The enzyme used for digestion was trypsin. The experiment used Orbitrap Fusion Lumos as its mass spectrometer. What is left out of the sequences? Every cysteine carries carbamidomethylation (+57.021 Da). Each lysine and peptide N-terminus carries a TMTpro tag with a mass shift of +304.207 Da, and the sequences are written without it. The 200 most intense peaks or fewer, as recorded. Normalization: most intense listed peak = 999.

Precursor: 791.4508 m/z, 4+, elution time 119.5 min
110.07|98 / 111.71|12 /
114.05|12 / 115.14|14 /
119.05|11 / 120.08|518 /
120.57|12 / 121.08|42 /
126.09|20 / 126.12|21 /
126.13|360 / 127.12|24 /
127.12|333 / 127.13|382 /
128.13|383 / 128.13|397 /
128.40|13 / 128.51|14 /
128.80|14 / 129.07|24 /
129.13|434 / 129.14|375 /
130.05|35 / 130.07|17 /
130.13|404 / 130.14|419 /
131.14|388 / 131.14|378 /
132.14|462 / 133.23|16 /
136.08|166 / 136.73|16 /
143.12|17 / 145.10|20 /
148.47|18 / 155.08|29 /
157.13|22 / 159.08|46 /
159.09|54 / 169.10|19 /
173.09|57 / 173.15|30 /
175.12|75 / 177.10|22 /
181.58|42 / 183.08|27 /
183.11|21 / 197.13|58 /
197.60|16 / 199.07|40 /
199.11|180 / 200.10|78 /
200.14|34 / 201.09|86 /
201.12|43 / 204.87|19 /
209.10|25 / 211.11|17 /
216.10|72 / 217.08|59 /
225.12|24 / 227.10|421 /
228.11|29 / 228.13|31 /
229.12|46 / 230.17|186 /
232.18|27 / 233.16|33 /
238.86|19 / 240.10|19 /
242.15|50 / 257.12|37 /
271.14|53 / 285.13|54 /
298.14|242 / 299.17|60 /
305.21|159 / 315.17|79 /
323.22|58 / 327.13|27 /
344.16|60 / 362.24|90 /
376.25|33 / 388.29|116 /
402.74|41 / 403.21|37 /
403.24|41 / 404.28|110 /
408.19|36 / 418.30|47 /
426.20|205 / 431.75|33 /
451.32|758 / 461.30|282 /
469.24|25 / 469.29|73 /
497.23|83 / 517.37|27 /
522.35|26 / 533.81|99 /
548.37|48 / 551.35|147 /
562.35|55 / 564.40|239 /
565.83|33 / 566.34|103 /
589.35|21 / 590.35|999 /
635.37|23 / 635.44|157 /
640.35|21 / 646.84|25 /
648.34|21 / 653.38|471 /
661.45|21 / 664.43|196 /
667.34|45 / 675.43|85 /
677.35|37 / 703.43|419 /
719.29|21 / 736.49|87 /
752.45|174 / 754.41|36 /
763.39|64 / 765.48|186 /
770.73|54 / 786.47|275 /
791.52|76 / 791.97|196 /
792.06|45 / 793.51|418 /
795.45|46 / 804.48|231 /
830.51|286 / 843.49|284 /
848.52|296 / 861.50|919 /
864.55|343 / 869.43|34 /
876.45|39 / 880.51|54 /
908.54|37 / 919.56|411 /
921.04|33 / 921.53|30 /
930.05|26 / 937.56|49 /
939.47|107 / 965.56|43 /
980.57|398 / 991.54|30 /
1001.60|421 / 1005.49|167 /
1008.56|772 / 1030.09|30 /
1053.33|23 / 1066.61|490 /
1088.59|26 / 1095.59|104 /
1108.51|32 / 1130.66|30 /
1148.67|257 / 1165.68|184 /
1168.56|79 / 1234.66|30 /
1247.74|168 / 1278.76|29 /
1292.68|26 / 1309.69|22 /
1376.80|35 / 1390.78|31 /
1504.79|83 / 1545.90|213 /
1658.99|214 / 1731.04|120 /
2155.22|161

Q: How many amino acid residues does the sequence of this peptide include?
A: 25 residues.

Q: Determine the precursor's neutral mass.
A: 3161.774 Da, found by subtracting 1.00728 from the m/z and multiplying the difference by 4.

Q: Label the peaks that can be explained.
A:
y1 451.32
y2 564.40
y3 635.44
y4 736.49
y5 793.51
y6 864.55
y7 1001.60
y8 1148.67
y9 1247.74
y12 1545.90
y13 1658.99
y18 2155.22
b1 362.24
b2 461.30
b3 590.35
b4 703.43
b5 804.48
b6 861.50
b7 1008.56
b9 1234.66
b12 1504.79
y8-H2O 1130.66
y8-H2O++ 565.83
y15-NH3++ 921.04
b5-H2O 786.47
b6-H2O 843.49
a3 562.35
a4 675.43
a7 980.57
int(AG) 129.07
int(TA-CO) 145.10
int(TA-H2O) 155.08
int(TG) 159.08
int(TA) 173.09
int(EA-H2O) 183.08
int(PE-CO) 199.11
int(AQ) 200.10
int(QV-CO) 200.14
int(EA) 201.09
int(VE-CO) 201.12
int(HA) 209.10
int(VE-H2O) 211.11
int(PE) 227.10
int(QV) 228.13
int(VE) 229.12
int(LQ) 242.15
int(AQA) 271.14
int(FH) 285.13
int(PEA) 298.14
int(GLQ) 299.17
int(PEAQ) 426.20
int(PEAQA) 497.23
H immonium 110.07
F immonium 120.08
intact tag 305.21
reporter 126.12
reporter 126.13
reporter 127.12
reporter 127.12
reporter 127.13
reporter 128.13
reporter 128.13
reporter 129.13
reporter 129.14
reporter 130.13
reporter 130.14
reporter 131.14
reporter 131.14
reporter 132.14
F immonium 13C 121.08
int(PE) 13C 228.11

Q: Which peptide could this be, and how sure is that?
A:
- GVEITGFPEAQALGLQVFHAGTALK, near certain, 99%
Looks chimeric with: VFLTTAEVISQQVSDK, 3+, precursor 791.79. Ions: b2 551.35, y2 566.34, y3 653.38, b3 664.43, y4 752.45, b4 765.48, y5 880.51, b6 937.56, b7 1066.61, y7 1095.59, b8 1165.68, b9 1278.76